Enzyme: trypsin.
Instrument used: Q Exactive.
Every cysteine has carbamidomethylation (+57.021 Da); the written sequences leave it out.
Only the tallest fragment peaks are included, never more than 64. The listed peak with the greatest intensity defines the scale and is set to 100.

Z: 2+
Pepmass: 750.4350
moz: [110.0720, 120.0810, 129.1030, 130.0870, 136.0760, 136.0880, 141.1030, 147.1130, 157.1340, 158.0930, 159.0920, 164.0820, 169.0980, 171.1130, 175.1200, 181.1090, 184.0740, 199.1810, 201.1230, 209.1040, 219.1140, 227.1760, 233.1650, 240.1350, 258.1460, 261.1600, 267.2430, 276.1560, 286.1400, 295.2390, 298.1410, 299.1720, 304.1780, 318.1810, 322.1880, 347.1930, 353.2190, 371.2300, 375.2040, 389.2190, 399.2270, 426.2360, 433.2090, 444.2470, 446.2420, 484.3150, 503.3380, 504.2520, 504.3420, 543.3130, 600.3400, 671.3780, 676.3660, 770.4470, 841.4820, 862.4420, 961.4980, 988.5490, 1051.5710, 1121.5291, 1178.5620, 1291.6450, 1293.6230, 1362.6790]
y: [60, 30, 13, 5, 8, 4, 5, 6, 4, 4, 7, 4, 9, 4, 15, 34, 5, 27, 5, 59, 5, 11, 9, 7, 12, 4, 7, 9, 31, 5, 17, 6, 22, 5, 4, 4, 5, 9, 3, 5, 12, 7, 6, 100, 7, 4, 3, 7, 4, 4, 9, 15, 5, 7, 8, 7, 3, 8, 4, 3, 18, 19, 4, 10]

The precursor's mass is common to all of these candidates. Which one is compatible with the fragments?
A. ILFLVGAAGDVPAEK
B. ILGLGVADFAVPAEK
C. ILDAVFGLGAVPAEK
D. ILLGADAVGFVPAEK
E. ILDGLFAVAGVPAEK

ILDGLFAVAGVPAEK (E). Count of matched b and y ions: 6 for A, 6 for B, 9 for C, 6 for D and 12 for E.

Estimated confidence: 90%
Peak labels:
y1: 147.1130
y2: 276.1560
y3: 347.1930
y4: 444.2470
y5: 543.3130
y6: 600.3400
y7: 671.3780
y8: 770.4470
y9: 841.4820
y10: 988.5490
b2: 227.1760
b4: 399.2270
y1-H2O: 129.1030
y1-NH3: 130.0870
y2-H2O: 258.1460
y4-H2O: 426.2360
a2: 199.1810
a4: 371.2300
int. LDG: 286.1400
int. PAE: 298.1410
int. AVAG: 299.1720
int. GLF: 318.1810
int. GLFA: 389.2190
int. DGLF: 433.2090
F immonium: 120.0810